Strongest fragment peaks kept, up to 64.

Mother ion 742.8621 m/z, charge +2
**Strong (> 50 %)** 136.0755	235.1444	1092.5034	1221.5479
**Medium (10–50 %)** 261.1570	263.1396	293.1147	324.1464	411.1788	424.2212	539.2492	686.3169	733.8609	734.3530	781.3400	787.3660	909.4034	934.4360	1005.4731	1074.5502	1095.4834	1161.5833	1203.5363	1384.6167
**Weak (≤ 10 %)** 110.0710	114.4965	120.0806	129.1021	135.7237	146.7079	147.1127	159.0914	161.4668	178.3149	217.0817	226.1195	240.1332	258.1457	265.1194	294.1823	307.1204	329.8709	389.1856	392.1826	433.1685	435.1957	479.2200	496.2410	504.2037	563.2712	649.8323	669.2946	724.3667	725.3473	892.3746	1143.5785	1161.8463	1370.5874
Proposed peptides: {"WHSPMLDDISGVK": "90%"}
Modified residues: none
Monoisotopic mass: 1483.7129 Da
Precursor error: -2.2 ppm
Intensity explained: 35%
Cleavages seen: 5 of 12
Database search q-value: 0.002
Neutral mass: 1483.710 Da
Peak annotations:
- y1+, 147.1127
- y10+, 1074.5502
- y11+, 1161.5833
- y12++, 649.8323
- b2+, 324.1464
- b3+, 411.1788
- b9+, 1095.4834
- y1-H2O+, 129.1021
- y11-H2O+, 1143.5785
- b9-H2O++, 539.2492
- b11-H2O+, 1221.5479
- p-H2O++, 733.8609
- p-NH3++, 734.3530
- int. ISG-H2O, 240.1332
- int. ISG, 258.1457
- immonium H, 110.0710
- immonium W, 159.0914

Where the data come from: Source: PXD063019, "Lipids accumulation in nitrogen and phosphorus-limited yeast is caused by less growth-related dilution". Organisms in this study: Yarrowia lipolytica and Rhodotorula toruloides. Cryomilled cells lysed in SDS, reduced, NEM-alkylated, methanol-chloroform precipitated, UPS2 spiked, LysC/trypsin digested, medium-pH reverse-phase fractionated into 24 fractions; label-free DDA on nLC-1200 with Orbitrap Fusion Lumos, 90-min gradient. Conditions of this sample: strain: IFO0880; material: cells; method: label-free data-dependent acquisition, Orbitrap Fusion Lumos. Cleavage enzyme: trypsin. Ion dissociation was performed by HCD.